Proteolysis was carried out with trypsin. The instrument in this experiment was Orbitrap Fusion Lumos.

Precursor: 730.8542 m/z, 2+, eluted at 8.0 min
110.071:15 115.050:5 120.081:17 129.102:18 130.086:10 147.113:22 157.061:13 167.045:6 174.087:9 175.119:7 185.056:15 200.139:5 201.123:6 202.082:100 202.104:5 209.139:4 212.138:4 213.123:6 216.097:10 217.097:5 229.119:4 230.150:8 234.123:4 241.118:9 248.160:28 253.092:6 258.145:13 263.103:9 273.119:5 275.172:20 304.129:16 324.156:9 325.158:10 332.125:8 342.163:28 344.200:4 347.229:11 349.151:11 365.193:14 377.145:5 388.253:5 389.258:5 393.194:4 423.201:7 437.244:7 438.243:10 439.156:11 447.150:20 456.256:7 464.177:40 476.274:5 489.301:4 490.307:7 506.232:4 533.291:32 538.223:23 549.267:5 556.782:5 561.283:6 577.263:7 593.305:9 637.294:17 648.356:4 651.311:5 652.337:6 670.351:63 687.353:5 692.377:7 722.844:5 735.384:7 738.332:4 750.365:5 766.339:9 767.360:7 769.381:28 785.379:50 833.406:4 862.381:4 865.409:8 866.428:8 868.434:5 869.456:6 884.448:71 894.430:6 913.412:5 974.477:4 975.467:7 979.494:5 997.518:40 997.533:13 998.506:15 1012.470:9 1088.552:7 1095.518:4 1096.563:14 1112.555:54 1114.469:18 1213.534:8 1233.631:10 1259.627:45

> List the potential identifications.
#1 SNFDIVDHGEVTK - secure

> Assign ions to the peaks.
110.071 is imm(H); 120.081 is imm(F); 129.102 is y1-H2O; 130.086 is y1-NH3; 147.113 is y1; 174.087 is a2; 185.056 is b2-NH3; 201.123 is internal-VT; 202.082 is b2; 229.119 is internal-DI; 230.150 is y2-H2O; 248.160 is y2; 253.092 is internal-DH; 263.103 is internal-FD; 332.125 is b3-NH3; 347.229 is y3; 349.151 is b3; 377.145 is internal-NFD; 393.194 is y7++; 423.201 is internal-HGEV; 439.156 is internal-DHGE; 447.150 is b4-NH3; 464.177 is b4; 476.274 is y4; 533.291 is y5; 549.267 is a5; 556.782 is y10++; 577.263 is b5; 652.337 is y6-H2O; 670.351 is y6; 785.379 is y7; 866.428 is y8-H2O; 884.448 is y8; 997.533 is y9; 1112.555 is y10; 1114.469 is b10; 1259.627 is y11

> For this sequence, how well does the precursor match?
-0.3 ppm, based on a calculated m/z of 730.8544.